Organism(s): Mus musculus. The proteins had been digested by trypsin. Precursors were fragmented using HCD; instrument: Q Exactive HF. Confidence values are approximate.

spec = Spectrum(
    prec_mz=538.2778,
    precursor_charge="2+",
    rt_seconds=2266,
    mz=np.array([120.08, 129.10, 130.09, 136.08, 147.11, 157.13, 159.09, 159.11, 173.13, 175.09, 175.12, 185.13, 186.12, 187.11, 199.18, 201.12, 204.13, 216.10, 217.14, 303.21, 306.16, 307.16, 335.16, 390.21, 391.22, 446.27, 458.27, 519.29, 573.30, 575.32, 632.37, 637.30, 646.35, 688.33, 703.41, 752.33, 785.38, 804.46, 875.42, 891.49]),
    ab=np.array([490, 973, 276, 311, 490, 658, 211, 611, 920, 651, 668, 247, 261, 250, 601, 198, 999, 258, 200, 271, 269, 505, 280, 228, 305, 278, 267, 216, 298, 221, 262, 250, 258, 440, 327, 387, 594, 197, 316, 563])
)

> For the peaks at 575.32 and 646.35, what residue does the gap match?
The residue matching the gap of 71.03 is alanine (A), residue mass 71.04.

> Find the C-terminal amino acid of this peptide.
Arginine, i.e. R.

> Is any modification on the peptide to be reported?
Nope.

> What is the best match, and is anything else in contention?
SLNDAEASLR (fairly confident)

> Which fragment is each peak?
173.13,a2
175.12,y1
201.12,b2
446.27,y4
575.32,y5
646.35,y6
875.42,y8